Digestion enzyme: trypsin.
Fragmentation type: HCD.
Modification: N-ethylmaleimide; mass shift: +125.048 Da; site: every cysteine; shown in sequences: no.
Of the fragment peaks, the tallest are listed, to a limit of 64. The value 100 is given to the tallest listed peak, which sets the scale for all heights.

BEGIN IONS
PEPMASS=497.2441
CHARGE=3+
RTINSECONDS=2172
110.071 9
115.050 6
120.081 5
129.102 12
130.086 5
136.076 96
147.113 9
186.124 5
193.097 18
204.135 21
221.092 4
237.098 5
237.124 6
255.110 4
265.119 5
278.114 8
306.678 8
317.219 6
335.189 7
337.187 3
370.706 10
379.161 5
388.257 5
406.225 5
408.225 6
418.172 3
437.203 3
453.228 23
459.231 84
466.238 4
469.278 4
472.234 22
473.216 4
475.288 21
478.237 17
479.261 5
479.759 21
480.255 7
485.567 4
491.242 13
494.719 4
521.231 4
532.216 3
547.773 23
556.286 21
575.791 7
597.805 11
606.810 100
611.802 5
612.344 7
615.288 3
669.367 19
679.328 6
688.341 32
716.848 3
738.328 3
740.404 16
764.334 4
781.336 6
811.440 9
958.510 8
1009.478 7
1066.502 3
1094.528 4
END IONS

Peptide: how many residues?
The peptide has 15 residues.

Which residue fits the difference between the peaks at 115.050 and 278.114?
Gap 163.064: tyrosine (Y), residue mass 163.063.

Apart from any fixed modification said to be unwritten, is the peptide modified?
Yes. Modification(s): oxidation on H5.

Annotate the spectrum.
y12 2+ 606.810 | imm. Y 136.076 | y13 3+ 459.231 | y13 2+ 688.341 | y11-NH3 2+ 547.773 | y5 475.288 | y10 2+ 479.759 | y2 204.135 | y11 2+ 556.286 | y7 669.367 | internal GY-CO 193.097 | y14 3+ 478.237 | y8 740.404 | p-H2O 3+ 491.242 | y1-H2O 129.102 | y12-H2O 2+ 597.805 | y8 2+ 370.706 | y1 147.113 | imm. H 110.071 | y9 811.440 | b3 278.114 | y10 958.510 | y6 2+ 306.678 | y6 612.344 | y7 2+ 335.189 | y3 317.219 | b2 115.050 | internal YT-CO 237.124 | internal YT 265.119 | y4 388.257 | imm. F 120.081 | y9 2+ 406.225 | internal TH[+15.9949]-H2O 237.098 | y1-NH3 130.086 | b4 379.161 | y2-H2O 186.124 | y11-NH3 1094.528 | internal TH[+15.9949] 255.110 | internal GY 221.092 | internal TH[+15.9949]FA 473.216 | internal YTH[+15.9949] 418.172 | b5 532.216 | y14 2+ 716.848

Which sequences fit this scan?
GGYTH[+15.9949]FAAGHSALGK
Confidence in the match: 0.90